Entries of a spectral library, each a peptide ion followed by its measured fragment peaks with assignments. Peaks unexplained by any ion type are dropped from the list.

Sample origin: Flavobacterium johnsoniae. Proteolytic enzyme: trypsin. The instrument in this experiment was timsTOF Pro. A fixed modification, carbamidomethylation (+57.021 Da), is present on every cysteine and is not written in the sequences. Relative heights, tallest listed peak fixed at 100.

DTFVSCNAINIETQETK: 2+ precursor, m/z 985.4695
productMz: 248.161, i: 15, assignment: y2;
productMz: 346.136, i: 60, assignment: b3-H2O;
productMz: 364.153, i: 37, assignment: b3;
productMz: 377.205, i: 28, assignment: y3;
productMz: 463.221, i: 100, assignment: b4;
productMz: 505.253, i: 16, assignment: y4;
productMz: 532.237, i: 37, assignment: b5-H2O;
productMz: 550.248, i: 62, assignment: b5;
productMz: 606.311, i: 37, assignment: y5;
productMz: 692.272, i: 13, assignment: b6-H2O;
productMz: 710.280, i: 12, assignment: b6;
productMz: 710.844, i: 9, assignment: y12^2+;
productMz: 717.339, i: 9, assignment: y6-H2O;
productMz: 735.348, i: 80, assignment: y6;
productMz: 754.360, i: 11, assignment: y13^2+;
productMz: 877.424, i: 15, assignment: y15^2+;
productMz: 895.372, i: 21, assignment: b8;
productMz: 962.480, i: 100, assignment: y8;
productMz: 976.464, i: 10, assignment: prec-H2O^2+;
productMz: 976.950, i: 34, assignment: prec-NH3^2+;
productMz: 991.409, i: 8, assignment: b9-NH3;
productMz: 1008.444, i: 24, assignment: b9;
productMz: 1146.596, i: 6, assignment: y10;
productMz: 1235.590, i: 8, assignment: b11;
productMz: 1260.642, i: 71, assignment: y11;
productMz: 1364.625, i: 13, assignment: b12;
productMz: 1420.683, i: 8, assignment: y12;
productMz: 1490.700, i: 15, assignment: y13-NH3;
productMz: 1507.714, i: 21, assignment: y13;
productMz: 1606.763, i: 62, assignment: y14
Reliability: 0.99

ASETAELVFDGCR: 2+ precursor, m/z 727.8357
productMz: 270.109, i: 4, assignment: b3-H2O;
productMz: 371.159, i: 13, assignment: b4-H2O;
productMz: 389.167, i: 17, assignment: b4;
productMz: 392.173, i: 29, assignment: y3;
productMz: 432.206, i: 6, assignment: a5;
productMz: 442.197, i: 4, assignment: b5-H2O;
productMz: 460.208, i: 10, assignment: b5;
productMz: 507.198, i: 32, assignment: y4;
productMz: 571.242, i: 13, assignment: b6-H2O;
productMz: 584.282, i: 8, assignment: y10^2+;
productMz: 589.250, i: 38, assignment: b6;
productMz: 636.261, i: 3, assignment: y5-H2O;
productMz: 654.266, i: 96, assignment: y5;
productMz: 674.334, i: 9, assignment: a7;
productMz: 684.326, i: 12, assignment: b7-H2O;
productMz: 702.332, i: 18, assignment: b7;
productMz: 718.829, i: 21, assignment: prec-H2O^2+;
productMz: 753.335, i: 100, assignment: y6;
productMz: 783.385, i: 7, assignment: b8-H2O;
productMz: 801.399, i: 30, assignment: b8;
productMz: 866.421, i: 57, assignment: y7;
productMz: 995.455, i: 85, assignment: y8;
productMz: 1066.500, i: 28, assignment: y9;
productMz: 1167.548, i: 9, assignment: y10
Reliability: 0.99

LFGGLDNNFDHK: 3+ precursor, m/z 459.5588
productMz: 233.165, i: 25, assignment: a2;
productMz: 266.164, i: 18, assignment: y2-H2O;
productMz: 284.173, i: 16, assignment: y2;
productMz: 375.205, i: 7, assignment: b4;
productMz: 399.204, i: 9, assignment: y3;
productMz: 457.203, i: 12, assignment: internal LDNN;
productMz: 514.210, i: 9, assignment: internal NFDH;
productMz: 529.245, i: 7, assignment: y4-NH3;
productMz: 546.262, i: 47, assignment: y4;
productMz: 643.282, i: 26, assignment: y5-NH3;
productMz: 660.300, i: 29, assignment: y5;
productMz: 774.357, i: 63, assignment: y6;
productMz: 871.375, i: 10, assignment: y7-H2O;
productMz: 889.376, i: 100, assignment: y7;
productMz: 1002.471, i: 11, assignment: y8;
productMz: 1098.480, i: 16, assignment: y10-H2O;
productMz: 1116.486, i: 99, assignment: y10
Reliability: 0.99